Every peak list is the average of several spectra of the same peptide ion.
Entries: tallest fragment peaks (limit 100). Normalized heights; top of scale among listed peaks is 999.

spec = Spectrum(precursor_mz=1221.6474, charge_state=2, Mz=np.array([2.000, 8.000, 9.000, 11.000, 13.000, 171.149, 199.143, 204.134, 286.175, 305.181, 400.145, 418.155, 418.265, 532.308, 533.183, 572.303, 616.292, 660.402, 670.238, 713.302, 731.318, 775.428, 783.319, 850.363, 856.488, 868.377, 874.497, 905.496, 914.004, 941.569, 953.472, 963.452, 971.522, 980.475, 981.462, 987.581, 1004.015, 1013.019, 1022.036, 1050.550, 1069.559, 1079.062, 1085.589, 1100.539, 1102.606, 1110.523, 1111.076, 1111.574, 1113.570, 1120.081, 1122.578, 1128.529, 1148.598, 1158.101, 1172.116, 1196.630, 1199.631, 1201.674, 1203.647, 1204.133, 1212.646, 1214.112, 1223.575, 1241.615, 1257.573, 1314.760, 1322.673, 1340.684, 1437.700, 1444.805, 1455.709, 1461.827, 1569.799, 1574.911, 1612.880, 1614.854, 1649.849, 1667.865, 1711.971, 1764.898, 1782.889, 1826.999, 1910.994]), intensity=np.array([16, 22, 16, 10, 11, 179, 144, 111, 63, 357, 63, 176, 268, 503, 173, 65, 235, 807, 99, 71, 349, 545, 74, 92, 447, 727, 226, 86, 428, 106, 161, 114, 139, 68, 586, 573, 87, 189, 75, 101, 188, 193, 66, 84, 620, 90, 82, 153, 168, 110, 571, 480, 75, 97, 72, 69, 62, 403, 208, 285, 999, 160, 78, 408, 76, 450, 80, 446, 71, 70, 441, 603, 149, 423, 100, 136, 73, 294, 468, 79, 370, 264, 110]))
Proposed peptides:
#1 VVSGGTDN(+0.98)HLFLVDLVDKNLTGK [very strong, 99%]
Modifications: deamidation on N8
Chemical formula: C108H176N28O36
Monoisotopic mass: 2441.2802 Da
Bonds covered: 22 of 22
From protein: Serine hydroxymethyltransferase (glyA, P0A825)
Order taken from the database: none
Matched peaks:
ion	m/z
a2	171.149
b2	199.143
y2	204.134
b3	286.175
y3	305.181
y4	418.265
y5	532.308
b7	616.292
y6	660.402
b8-H2O	713.302
b8	731.318
y7	775.428
b9-H2O	850.363
y15(2+)	856.488
b9	868.377
y8	874.497
y16-NH3(2+)	905.496
y16(2+)	914.004
a10	953.472
b10-H2O	963.452
y17(2+)	971.522
b10	981.462
y9	987.581
b19-H2O(2+)	1004.015
b19(2+)	1013.019
y18(2+)	1022.036
y19(2+)	1050.550
b20(2+)	1069.559
y20(2+)	1079.062
y10-NH3	1085.589
a11	1100.539
y10	1102.606
b11-H2O	1110.523
b21-H2O(2+)	1111.076
b21-NH3(2+)	1111.574
y21-H2O(2+)	1113.570
b21(2+)	1120.081
y21(2+)	1122.578
b11	1128.529
b22(2+)	1148.598
y22(2+)	1172.116
y11	1201.674
parent-H2O(2+)	1212.646
b12	1241.615
y12	1314.760
b13-H2O	1322.673
b13	1340.684
b14-H2O	1437.700
y13-NH3	1444.805
b14	1455.709
y13	1461.827
y14	1574.911
b16-H2O	1649.849
b16	1667.865
y15	1711.971
b17	1782.889
y16	1826.999
b18	1910.994

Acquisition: Derived from Escherichia coli. The spectra were recorded with HCD fragmentation.